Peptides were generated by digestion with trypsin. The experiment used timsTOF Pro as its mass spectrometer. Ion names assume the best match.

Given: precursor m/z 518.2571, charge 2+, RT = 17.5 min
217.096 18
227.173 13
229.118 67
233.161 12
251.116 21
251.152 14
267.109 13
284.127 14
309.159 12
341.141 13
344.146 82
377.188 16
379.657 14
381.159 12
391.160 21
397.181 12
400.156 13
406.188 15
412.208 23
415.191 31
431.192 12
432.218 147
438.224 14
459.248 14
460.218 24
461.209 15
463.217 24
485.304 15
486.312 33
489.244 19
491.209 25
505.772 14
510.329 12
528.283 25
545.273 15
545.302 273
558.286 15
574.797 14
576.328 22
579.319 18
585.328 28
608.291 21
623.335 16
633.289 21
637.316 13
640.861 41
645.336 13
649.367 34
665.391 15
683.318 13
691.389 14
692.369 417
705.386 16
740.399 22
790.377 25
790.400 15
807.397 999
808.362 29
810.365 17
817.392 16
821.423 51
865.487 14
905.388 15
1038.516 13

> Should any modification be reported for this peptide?
None.

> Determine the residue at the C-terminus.
It is arginine (R).

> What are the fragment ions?
432.218 [y3 +QER], 545.302 [y4 +L], 692.369 [y5 +F], 807.397 [y6 +D], 229.118 [b2 +DI], 344.146 [b3 +D], 491.209 [b4 +F], 415.191 [y3-NH3], 790.377 [y6-NH3], 463.217 [a4]

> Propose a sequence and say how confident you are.
DIDFLQER
Est. probability: 0.99

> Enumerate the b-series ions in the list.
b2, b3 and b4.

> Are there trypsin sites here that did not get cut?
No site was missed.

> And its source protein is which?
ER-retained PMA1-suppressing protein 1 (EPS1, P40557), residues 312 to 319.